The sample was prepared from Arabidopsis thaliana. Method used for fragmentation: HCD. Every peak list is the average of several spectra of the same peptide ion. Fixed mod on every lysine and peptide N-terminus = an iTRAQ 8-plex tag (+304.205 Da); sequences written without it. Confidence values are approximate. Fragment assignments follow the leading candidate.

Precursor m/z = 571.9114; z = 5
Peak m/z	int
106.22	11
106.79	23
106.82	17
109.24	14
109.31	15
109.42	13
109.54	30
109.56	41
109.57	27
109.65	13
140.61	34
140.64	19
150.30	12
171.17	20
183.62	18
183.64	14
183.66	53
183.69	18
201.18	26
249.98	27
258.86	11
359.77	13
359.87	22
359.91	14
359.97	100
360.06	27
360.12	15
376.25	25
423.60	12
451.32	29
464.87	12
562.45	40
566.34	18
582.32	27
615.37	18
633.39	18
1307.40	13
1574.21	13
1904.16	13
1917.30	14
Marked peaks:
- y1, 451.32
- y2, 566.34
- b1, 376.25
- b4, 633.39
- y8-NH3^2, 582.32
- b4-H2O, 615.37
Proposed peptide: AVASISAGNDDLIGSMIADAIDK
Probability correct: 0.60